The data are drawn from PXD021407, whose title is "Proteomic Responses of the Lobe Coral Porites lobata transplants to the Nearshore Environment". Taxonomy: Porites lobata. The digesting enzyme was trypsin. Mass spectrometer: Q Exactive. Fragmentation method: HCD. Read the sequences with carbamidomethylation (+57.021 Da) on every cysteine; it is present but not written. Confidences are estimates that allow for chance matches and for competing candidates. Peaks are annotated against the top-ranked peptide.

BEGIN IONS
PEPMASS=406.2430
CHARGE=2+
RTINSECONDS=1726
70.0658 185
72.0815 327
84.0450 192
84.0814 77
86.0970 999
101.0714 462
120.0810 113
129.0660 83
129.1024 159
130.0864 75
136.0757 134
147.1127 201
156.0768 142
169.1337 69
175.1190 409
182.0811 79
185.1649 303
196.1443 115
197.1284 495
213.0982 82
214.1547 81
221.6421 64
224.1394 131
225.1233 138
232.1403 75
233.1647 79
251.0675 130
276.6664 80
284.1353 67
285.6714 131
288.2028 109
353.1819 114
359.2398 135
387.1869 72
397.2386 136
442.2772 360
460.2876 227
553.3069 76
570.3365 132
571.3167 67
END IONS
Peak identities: 175.1190 y1 | 232.1403 y2 | 442.2772 y4 | 221.6421 y4^2 | 570.3365 y5 | 285.6714 y5^2 | 553.3069 y5-17 | 224.1394 b2-18 | 225.1233 b2-17 | 353.1819 b3-17 | 101.0714 a1 | 214.1547 a2 | 397.2386 precursor-18^2 | 70.0658 imm(P) | 84.0450 imm(Q-17) | 86.0970 imm(L/I)
ID: QLQPIGR (95%)
Precursor error: +0.3 ppm
Backbone bonds with an ion: 4 of 6
Neutral mass: 810.471 Da
Specificity: one end was not made by the enzyme
Order not fixed by the main ion series: Q1-L2, P4-I5